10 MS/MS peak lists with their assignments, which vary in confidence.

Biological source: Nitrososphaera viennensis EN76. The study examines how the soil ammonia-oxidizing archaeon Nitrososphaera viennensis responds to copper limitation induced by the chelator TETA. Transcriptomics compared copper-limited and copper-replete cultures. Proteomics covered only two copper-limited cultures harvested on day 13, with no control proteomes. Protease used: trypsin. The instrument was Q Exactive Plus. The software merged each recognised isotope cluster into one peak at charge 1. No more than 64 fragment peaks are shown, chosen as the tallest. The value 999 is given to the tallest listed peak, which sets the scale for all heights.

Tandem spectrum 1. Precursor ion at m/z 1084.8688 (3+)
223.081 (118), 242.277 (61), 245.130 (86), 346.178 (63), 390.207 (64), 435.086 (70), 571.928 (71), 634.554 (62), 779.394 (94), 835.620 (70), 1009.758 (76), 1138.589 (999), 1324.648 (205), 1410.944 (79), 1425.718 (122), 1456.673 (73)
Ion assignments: y3+ at 390.207, y6+ at 779.394, y9+ at 1138.589, y11+ at 1324.648, y12+ at 1425.718, int. IM at 245.130, int. TPF at 346.178
First choice: GTPFTGFLYAGIMVDEKTGEPYVLEFNTR
Assignment confidence: 0.60
Other possibilities: anything else (0.40)

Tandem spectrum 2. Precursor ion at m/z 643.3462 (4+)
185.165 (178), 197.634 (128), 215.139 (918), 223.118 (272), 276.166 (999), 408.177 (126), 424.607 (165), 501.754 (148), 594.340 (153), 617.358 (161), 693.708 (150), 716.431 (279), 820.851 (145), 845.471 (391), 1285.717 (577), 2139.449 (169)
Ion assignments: y2+ at 276.166, y5+ at 617.358, y6+ at 716.431, y7+ at 845.471, b11-H2O++ at 594.340, a2+ at 215.139
First choice: EILHTAGRVEVGQTPHEVLVETR
Assignment confidence: 0.60
Other possibilities: anything else (0.40)

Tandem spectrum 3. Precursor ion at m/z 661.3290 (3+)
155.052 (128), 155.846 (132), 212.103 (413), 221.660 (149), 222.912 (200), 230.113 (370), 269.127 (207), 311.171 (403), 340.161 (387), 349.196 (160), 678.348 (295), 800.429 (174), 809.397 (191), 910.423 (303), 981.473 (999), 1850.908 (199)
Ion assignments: y3+ at 349.196, y6+ at 678.348, y7+ at 809.397, y8+ at 910.423, y9+ at 981.473, b3+ at 230.113, b3-H2O+ at 212.103, b4-H2O+ at 311.171, int. APGN at 340.161
First choice: GATVYAPGNAVATMIESMAK
Assignment confidence: 0.90
Other possibilities: nothing close
Mods: none
Formula: C85H140N22O28S2
Precursor error: +0.1 ppm
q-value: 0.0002
Protein's organism: Nitrososphaera viennensis

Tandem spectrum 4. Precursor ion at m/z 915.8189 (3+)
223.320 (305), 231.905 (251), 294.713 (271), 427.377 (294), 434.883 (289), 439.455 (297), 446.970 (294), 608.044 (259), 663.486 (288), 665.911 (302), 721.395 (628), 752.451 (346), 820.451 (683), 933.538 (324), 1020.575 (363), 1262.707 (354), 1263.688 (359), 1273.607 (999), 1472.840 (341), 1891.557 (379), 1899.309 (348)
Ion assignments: y6+ at 721.395, y7+ at 820.451, y8+ at 933.538, y9+ at 1020.575, y11+ at 1262.707, y13+ at 1472.840, b11+ at 1273.607
First choice: GWWRPSPGSVYPLLESLVQEGFIK
Assignment confidence: 0.90
Other possibilities: nothing close
Mods: none
Formula: C131H193N31O34
Precursor error: +0.8 ppm
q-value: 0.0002
Protein's organism: Nitrososphaera viennensis

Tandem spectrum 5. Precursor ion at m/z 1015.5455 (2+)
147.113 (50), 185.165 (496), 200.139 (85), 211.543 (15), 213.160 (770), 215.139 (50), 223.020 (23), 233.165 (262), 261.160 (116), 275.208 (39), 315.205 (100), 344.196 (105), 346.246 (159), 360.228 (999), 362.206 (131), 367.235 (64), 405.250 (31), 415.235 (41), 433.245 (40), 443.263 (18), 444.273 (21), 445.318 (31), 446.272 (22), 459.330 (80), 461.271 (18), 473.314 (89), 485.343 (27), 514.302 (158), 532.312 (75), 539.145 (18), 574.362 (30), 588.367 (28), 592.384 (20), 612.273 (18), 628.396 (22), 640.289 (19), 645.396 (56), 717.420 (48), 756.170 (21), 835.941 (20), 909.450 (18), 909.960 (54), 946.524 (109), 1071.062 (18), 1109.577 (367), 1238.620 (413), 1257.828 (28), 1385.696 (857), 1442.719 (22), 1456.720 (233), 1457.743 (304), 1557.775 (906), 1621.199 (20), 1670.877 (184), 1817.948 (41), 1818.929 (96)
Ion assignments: y1+ at 147.113, y2+ at 275.208, y3+ at 346.246, y4+ at 459.330, y5+ at 588.367, y6+ at 717.420, y8+ at 946.524, y9+ at 1109.577, y10+ at 1238.620, y11+ at 1385.696, y12+ at 1456.720, y13+ at 1557.775, y14+ at 1670.877, y14++ at 835.941, y15+ at 1817.948, b2+ at 213.160, b3+ at 360.228, b4+ at 473.314, b5+ at 574.362, b6+ at 645.396, b12+ at 1442.719, a2+ at 185.165, a4+ at 445.318, int. AK at 200.139, int. IT at 215.139, int. IF-CO at 233.165, int. IF at 261.160, int. FIT-H2O at 344.196, int. FIT at 362.206, int. FITA at 433.245
First choice: VIFITAFEYTQEEIAKK
Assignment confidence: 0.99
Other possibilities: nothing close
Mods: none
Formula: C96H148N20O28
Precursor error: -0.4 ppm
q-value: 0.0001
Protein's organism: Nitrososphaera viennensis

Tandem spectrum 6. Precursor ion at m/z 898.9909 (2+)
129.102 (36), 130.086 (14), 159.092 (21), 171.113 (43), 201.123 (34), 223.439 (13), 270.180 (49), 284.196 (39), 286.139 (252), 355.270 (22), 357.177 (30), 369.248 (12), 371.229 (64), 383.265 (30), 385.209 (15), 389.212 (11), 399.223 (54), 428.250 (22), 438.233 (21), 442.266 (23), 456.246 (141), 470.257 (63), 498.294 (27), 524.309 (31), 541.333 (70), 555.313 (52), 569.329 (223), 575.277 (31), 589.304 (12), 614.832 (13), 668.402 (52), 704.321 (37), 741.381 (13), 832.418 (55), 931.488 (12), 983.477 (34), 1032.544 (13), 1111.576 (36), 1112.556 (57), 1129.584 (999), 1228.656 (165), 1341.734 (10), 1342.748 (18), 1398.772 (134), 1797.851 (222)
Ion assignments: y4+ at 389.212, y6+ at 575.277, y7+ at 704.321, y8+ at 832.418, y9+ at 931.488, y10+ at 1032.544, y11+ at 1129.584, y12+ at 1228.656, y12++ at 614.832, y13+ at 1341.734, y14+ at 1398.772, b2+ at 171.113, b3+ at 286.139, b4+ at 399.223, b5+ at 456.246, b6+ at 569.329, b7+ at 668.402, y1-H2O+ at 129.102, y1-NH3+ at 130.086, y2-NH3+ at 201.123, y11-H2O+ at 1111.576, y11-NH3+ at 1112.556, b5-H2O+ at 438.233, a4+ at 371.229, a5+ at 428.250, a6+ at 541.333, int. GLV at 270.180, int. IGL at 284.196, int. ADIG at 357.177, int. IGLV at 383.265, int. PTVKE at 555.313
First choice: VADIGLVPTVKEGENGAK
Assignment confidence: 0.99
Other possibilities: nothing close
Mods: none
Formula: C78H133N21O27
Precursor error: -0.4 ppm
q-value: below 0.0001
Protein's organism: Nitrososphaera viennensis

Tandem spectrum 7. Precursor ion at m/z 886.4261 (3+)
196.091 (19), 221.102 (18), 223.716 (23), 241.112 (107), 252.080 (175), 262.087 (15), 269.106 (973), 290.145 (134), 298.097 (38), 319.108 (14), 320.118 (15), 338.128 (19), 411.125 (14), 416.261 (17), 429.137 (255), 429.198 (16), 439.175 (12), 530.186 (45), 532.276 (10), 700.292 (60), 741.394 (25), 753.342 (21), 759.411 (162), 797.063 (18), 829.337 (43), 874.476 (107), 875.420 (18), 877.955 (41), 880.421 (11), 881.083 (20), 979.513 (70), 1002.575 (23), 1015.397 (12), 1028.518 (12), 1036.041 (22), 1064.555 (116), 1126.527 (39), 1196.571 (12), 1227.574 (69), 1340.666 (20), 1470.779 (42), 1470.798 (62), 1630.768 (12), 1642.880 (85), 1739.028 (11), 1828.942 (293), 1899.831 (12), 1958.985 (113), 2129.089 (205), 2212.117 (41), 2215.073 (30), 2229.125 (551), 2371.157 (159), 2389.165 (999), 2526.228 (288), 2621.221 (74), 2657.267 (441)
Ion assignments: y2+ at 290.145, y4+ at 532.276, y6+ at 759.411, y14+ at 1642.880, y16+ at 1828.942, y18++ at 1036.041, y19++ at 1064.555, y20+ at 2229.125, y21+ at 2389.165, y21+++ at 797.063, y22+ at 2526.228, b2+ at 269.106, b3+ at 429.137, b4+ at 530.186, b6+ at 700.292, b7+ at 829.337, b9+ at 1015.397, y6-H2O+ at 741.394, y15-NH3++ at 877.955, y20-NH3+ at 2212.117, y21-H2O+ at 2371.157, b3-H2O+ at 411.125, a2+ at 241.112, p-H2O+++ at 880.421, p+ at 2657.267, int. C[+57.0215]T at 262.087, int. HC[+57.0215] at 298.097, int. C[+57.0215]TG at 319.108, int. LEGE at 429.198
First choice: MHC[+57.0215]TGLEGEGIKEIVEDARIEDR
Assignment confidence: 0.99
Other possibilities: nothing close
Mods: carbamidomethylation on C3
Formula: C109H181N33O40S2
Precursor error: -0.8 ppm
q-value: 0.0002
Protein's organism: Nitrososphaera viennensis

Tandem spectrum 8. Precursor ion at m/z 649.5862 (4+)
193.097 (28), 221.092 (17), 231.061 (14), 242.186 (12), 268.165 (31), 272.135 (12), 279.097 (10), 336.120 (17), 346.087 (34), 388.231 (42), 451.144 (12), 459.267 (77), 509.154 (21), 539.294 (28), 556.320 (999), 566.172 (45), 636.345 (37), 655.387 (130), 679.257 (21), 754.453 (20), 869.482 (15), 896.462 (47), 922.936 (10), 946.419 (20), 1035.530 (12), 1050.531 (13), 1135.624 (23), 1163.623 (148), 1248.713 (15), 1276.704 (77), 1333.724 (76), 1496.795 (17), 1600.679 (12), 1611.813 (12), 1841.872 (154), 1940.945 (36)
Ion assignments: y3+ at 388.231, y4+ at 459.267, y5+ at 556.320, y6+ at 655.387, y7+ at 754.453, y8+ at 869.482, b2+ at 242.186, b6+ at 636.345, b8+ at 896.462, b10+ at 1050.531, b11+ at 1163.623, b12+ at 1276.704, b13+ at 1333.724, b14+ at 1496.795, b15+ at 1611.813, b17+ at 1841.872, b18+ at 1940.945, y2-NH3+ at 272.135, y5-NH3+ at 539.294, a11+ at 1135.624, a12+ at 1248.713, int. GY-CO at 193.097, int. GY at 221.092, int. DD at 231.061, int. PGI at 268.165, int. YD at 279.097, int. GYD at 336.120, int. DDD at 346.087, int. GYDD at 451.144, int. YDDD at 509.154
First choice: LKAGEHPYPGIIGYDDDVVPAVNR
Assignment confidence: 0.99
Other possibilities: nothing close
Mods: none
Formula: C117H179N31O36
Precursor error: +1.1 ppm
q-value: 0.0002
Protein's organism: Nitrososphaera viennensis

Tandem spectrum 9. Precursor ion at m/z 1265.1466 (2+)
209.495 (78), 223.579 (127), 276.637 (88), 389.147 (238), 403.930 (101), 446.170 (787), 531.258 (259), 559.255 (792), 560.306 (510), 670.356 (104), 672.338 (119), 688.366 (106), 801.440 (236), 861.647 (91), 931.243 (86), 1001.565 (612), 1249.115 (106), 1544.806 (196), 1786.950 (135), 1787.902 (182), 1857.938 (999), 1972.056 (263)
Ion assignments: y6+ at 560.306, y7+ at 688.366, y8+ at 801.440, y10+ at 1001.565, y15+ at 1544.806, y17+ at 1786.950, y18+ at 1857.938, b3+ at 389.147, b4+ at 446.170, b5+ at 559.255, b6+ at 672.338, y7-H2O+ at 670.356, a5+ at 531.258
First choice: C[+57.0215]DLGIIANQSEDIVSLLQGAGLDK
Assignment confidence: 0.90
Other possibilities: nothing close
Mods: carbamidomethylation on C1
Formula: C107H181N29O39S
Precursor error: -0.2 ppm
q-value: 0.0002
Protein's organism: Nitrososphaera viennensis

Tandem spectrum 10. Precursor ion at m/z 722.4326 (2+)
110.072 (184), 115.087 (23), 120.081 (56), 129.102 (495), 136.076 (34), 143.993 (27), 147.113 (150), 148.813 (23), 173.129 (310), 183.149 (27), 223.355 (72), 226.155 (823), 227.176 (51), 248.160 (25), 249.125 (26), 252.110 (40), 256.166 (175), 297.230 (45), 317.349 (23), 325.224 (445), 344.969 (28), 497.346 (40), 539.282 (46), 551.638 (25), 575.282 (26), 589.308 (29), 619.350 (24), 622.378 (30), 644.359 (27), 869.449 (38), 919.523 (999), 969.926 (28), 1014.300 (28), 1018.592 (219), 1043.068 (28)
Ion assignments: y1+ at 147.113, y2+ at 248.160, y5+ at 539.282, y9+ at 919.523, y10+ at 1018.592, y12++ at 622.378, y1-H2O+ at 129.102, a2+ at 173.129, int. PKV at 325.224, immonium Y at 136.076
First choice: SIPKVPLAVYGATK
Assignment confidence: 0.90
Other possibilities: nothing close
Mods: none
Formula: C68H114N16O18
Precursor error: +0.7 ppm
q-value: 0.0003
Protein's organism: Nitrososphaera viennensis